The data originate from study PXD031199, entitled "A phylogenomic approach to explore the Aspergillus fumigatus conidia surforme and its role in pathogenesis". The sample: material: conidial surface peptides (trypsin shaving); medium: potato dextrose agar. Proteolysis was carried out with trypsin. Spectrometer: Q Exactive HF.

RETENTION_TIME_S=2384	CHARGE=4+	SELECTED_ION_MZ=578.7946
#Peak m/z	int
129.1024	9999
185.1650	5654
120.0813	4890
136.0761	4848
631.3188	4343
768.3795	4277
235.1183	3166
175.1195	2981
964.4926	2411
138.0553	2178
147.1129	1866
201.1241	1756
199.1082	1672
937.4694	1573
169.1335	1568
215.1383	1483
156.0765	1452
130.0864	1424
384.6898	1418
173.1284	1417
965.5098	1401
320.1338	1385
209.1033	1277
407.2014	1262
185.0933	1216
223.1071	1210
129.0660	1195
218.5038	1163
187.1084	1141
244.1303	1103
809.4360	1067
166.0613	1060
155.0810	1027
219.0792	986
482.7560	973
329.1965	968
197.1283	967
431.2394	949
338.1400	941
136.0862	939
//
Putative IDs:
- LVTPHAEPTTDVSPVHAEQQR [very likely, 90%]
PTMs: none
Mass error: -2.8 ppm
Cleavages seen: 5 of 20
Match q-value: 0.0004
Peak annotations: 185.17 is a(2), 631.32 is y(5), 768.38 is y(6), 175.12 is y(1), 964.49 is y(8), 384.69 is y(6)^2+, 482.76 is y(8)^2+, 431.24 is y(3)